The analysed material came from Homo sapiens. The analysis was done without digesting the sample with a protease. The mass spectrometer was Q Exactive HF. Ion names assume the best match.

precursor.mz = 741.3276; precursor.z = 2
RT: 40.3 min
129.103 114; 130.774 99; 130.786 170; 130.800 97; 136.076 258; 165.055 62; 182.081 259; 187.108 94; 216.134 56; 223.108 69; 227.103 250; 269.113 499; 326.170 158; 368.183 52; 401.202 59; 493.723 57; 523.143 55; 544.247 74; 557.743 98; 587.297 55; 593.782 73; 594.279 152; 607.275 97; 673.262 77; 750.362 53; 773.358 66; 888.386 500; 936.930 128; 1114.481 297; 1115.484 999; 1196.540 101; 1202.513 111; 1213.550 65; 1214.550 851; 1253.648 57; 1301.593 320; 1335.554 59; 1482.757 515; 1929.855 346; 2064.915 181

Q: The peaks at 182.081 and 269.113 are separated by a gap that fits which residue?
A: The residue mass of serine (S) is 87.032, which matches the gap of 87.032.

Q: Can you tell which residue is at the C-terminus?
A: Y, that is, tyrosine.

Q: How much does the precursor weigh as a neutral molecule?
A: The calculation (m/z − 1.00728) × 2 returns 1480.641 Da.

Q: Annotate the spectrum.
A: 182.081 (y1 +Y) | 269.113 (y2 +S) | 368.183 (y3 +V) | 594.279 (y5 +PE) | 216.134 (b2 +SK) | 587.297 (b5 +FSH) | 773.358 (b7 +DA) | 888.386 (b8 +D) | 1114.481 (b10 +PE) | 557.743 (b10++) | 1213.550 (b11 +V) | 607.275 (b11++) | 326.170 (int(PEV)) | 136.076 (immonium Y)

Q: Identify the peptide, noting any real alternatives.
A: SKFSHDADPEVSY (0.98)